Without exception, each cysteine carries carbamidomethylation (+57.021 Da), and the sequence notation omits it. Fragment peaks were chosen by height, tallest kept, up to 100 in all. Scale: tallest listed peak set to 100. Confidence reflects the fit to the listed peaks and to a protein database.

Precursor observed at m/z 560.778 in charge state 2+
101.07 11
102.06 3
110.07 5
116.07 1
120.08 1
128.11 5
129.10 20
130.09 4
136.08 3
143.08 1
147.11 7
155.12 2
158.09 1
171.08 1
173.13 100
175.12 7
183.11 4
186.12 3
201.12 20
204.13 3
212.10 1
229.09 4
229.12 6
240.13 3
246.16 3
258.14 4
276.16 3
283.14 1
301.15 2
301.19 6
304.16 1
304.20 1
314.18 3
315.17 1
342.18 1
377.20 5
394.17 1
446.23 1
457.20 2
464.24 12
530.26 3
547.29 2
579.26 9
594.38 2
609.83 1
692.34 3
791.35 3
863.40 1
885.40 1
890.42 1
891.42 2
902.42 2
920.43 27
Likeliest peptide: TVGGNLDSTEK (99%)
Modifications: none; Elemental formula: C45H77N13O20; Calculated mass: 1119.5408 Da; Share of listed intensity explained: 74%; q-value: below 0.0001; Measured neutral mass: 1119.541 Da
Peak annotations: imm. E = 102.06 | y1-H2O = 129.10 | y1-NH3 = 130.09 | y1 = 147.11 | a2 = 173.13 | b2-H2O = 183.11 | b2 = 201.12 | int GGN = 229.09 | int LD = 229.12 | b3-H2O = 240.13 | b3 = 258.14 | y2 = 276.16 | b4 = 315.17 | int GGNL = 342.18 | y3 = 377.20 | y4-H2O = 446.23 | y4 = 464.24 | y5 = 579.26 | y8 = 863.40 | y9-H2O = 902.42 | y9 = 920.43

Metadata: The sample comes from Neurospora crassa. Recorded for this sample: strain: FGSC 2489; genotype: wild type; medium: Vogel's salts, pre-grown on 2% sucrose; treatment: cellobiose; dose: 0.5%; time: 2 minute. Digest: trypsin. Instrument used: Q Exactive.